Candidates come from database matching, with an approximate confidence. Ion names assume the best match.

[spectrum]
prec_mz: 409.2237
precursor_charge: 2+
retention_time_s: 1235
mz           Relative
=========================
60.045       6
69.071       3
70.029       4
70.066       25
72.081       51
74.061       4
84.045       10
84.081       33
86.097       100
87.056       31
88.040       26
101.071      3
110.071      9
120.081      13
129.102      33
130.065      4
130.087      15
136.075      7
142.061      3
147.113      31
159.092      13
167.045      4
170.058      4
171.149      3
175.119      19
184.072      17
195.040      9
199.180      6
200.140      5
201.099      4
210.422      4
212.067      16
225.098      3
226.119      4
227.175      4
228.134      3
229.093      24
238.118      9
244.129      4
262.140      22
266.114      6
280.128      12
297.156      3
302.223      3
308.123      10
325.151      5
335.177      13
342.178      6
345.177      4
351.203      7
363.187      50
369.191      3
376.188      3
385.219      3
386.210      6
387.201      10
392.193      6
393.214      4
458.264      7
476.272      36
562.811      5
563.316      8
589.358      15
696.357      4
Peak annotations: y1 at 147.11 | y2 at 262.14 | y3 at 363.19 | y4 at 476.27 | y5 at 589.36 | b2 at 229.09 | b3 at 342.18 | y1-H2O at 129.10 | y1-NH3 at 130.09 | y2-H2O at 244.13 | y3-H2O at 345.18 | y4-H2O at 458.26 | b2-NH3 at 212.07 | b3-NH3 at 325.15 | a1 at 87.06 | a2 at 201.10 | int(LL-CO) at 199.18 | int(NL-CO) at 200.14 | int(LL) at 227.18 | int(NL) at 228.13 | immonium T at 74.06 | immonium K-NH3 at 84.08 | immonium L/I at 86.10 | immonium D at 88.04
Shortlist:
1) NNLLTDK: near certain, 99%
PTMs: none | Theoretical neutral mass: 816.4341 Da | Mass error: -1.6 ppm | Cleavages seen: 5 of 6 | Observed mass: 816.433 Da | Order taken from the database: none

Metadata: The sample comes from Ursus arctos arctos. Experimental condition: material: blood plasma (EDTA); extract: 50K MWCO filter permeate. Proteins were subjected to digestion with trypsin. Instrument used: Q Exactive HF. Fragmentation used: HCD.